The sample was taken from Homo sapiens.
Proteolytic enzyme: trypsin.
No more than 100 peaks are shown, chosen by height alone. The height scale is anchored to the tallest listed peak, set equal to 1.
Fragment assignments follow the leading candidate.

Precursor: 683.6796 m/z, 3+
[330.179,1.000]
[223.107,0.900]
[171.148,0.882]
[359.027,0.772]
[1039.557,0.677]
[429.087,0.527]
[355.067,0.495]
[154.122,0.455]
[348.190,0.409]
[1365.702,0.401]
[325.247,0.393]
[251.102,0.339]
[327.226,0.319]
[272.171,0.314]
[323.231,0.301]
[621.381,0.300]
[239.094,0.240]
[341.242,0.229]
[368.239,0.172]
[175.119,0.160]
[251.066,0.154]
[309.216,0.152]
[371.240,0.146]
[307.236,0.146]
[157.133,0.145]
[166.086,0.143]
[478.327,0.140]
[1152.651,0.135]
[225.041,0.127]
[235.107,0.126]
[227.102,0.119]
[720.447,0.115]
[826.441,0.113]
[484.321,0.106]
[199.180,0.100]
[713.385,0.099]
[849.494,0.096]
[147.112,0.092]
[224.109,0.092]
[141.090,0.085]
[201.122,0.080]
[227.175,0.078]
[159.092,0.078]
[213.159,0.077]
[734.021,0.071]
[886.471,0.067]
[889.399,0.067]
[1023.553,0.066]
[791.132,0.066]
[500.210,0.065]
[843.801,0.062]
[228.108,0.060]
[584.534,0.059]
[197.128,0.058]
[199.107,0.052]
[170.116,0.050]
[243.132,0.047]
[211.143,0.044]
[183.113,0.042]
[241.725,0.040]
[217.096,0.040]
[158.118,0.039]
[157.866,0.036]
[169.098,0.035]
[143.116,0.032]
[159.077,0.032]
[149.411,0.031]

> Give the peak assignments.
175.119 y1 | 272.171 y2 | 371.240 y3 | 484.321 y4 | 621.381 y5 | 720.447 y6 | 849.494 y7 | 1039.557 y8 | 1152.651 y9 | 713.385 y11++ | 826.441 y13++ | 251.102 b2 | 223.107 a2 | 500.210 internal-PESW | 159.092 immonium W | 224.109 a2 13C

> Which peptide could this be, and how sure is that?
SYFPESWLW[Trp->Kynurenin]EVHLVPR [fairly confident]

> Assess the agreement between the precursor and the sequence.
From the calculated m/z, 683.6791, an error of +0.7 ppm follows.

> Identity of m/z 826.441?
m/z 826.441, ion y13++, the last 13 residues (PESWLWEVHLVPR), charge 2+.

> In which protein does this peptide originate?
Complement C5 (C5, P01031), residues 767 to 782.

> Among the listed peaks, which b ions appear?
b2.